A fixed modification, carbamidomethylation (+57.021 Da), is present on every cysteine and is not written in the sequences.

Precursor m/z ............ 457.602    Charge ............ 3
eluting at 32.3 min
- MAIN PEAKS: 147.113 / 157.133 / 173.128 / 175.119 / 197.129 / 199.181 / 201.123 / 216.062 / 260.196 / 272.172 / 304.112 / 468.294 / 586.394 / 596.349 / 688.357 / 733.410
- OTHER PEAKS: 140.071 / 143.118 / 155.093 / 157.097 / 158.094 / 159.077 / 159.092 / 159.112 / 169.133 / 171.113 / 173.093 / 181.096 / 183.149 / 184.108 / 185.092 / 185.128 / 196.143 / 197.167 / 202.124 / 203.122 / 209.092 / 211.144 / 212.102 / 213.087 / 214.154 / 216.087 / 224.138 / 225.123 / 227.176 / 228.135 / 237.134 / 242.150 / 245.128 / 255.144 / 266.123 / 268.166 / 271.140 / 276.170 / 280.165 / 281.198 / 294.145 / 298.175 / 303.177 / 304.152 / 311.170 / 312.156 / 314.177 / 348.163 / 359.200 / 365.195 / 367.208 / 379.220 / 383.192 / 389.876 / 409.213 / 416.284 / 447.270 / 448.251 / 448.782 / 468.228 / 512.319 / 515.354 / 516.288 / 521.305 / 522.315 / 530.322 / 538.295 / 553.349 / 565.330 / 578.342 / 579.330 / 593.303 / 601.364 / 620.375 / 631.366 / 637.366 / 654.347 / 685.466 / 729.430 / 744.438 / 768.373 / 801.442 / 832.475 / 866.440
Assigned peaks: y1 +R at 175.119; y2 +P at 272.172; y4 +PV at 468.294; y5 +Q at 596.349; y6 +H at 733.410; y6^2+ at 367.208; y7 +V at 832.475; y10^2+ +SPL at 565.330; b2 +QL at 242.150; y1-17 at 158.094; y2-17 at 255.144; y5-17 at 579.330; b2-18 at 224.138; b2-17 at 225.123; b3-18 at 311.170; b3-17 at 312.156; b5-18 at 521.305; b6-18 at 620.375; b7-18^2+ at 379.220; a2 at 214.154; internal LSP-18 at 280.165; internal LSP at 298.175; internal VHQ at 365.195; internal PLVH at 447.270
Assignment: QLSPLVHQPVPR (very strong)
Mods: none | Intensity explained: 31% | Cleavages seen: 7 of 11 | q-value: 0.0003 | Protein match: Kinesin family member 13B (KIF13B, A0A3Q1NM85) | Position in protein: 1613-1624 | Residues whose order the peaks leave open: Q1-L2, S3-L5, P9-V10

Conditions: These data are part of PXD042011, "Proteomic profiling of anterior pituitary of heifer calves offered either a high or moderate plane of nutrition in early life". Organism of origin: Bos taurus. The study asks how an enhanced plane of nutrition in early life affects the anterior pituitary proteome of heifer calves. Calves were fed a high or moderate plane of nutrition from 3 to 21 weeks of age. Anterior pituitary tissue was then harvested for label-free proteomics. Sample conditions: material: anterior pituitary; time: 21 weeks of age. Peptides were produced with trypsin as the protease. Mass spectrometer: Q Exactive HF. Fragmentation method: HCD.